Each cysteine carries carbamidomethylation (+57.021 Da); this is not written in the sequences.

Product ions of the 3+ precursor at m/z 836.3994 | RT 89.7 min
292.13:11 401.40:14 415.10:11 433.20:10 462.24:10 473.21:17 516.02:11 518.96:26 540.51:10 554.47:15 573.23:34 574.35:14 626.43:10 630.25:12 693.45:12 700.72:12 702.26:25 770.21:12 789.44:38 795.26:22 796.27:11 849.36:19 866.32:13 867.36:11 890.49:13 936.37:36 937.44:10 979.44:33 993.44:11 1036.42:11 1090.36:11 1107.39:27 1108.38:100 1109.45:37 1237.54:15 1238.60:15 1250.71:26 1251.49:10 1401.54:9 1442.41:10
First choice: APDFNHIAIGAYEDGFSEGDLLR (99%)
Mods: none | Precursor error: -0.0 ppm | Share of listed intensity explained: 69% | Bonds covered: 12 of 22 | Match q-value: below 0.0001 | Taxon: Filifactor alocis | Measured neutral mass: 2506.176 Da | Order not shown by the fragments: A1-I7, G19-R23
Interpreted peaks: 518.96 is b10++ | 554.47 is b11++ | 573.23 is y5+ | 574.35 is y5+ isotope | 700.72 is y12++ or b13++ | 702.26 is y6+ | 789.44 is y7+ | 795.26 is b7+ | 796.27 is b7+ isotope | 849.36 is b8-NH3+ | 866.32 is b8+ | 936.37 is y8+ | 937.44 is y8+ isotope | 979.44 is b9+ | 993.44 is y9+ | 1036.42 is b10+ | 1090.36 is y10-H2O+ or b11-NH3+ | 1107.39 is b11+ | 1108.38 is y10+ | 1109.45 is y10+ isotope | 1237.54 is y11+

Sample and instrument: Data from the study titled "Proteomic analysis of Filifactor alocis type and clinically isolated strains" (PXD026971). This sample is of Filifactor alocis origin. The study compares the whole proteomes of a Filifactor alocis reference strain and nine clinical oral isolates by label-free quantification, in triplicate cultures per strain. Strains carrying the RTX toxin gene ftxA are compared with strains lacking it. The protease here was trypsin. Spectra were acquired by HCD fragmentation; the instrument was Orbitrap Fusion. Fragment masses are of low resolution, good to about 0.5 m/z.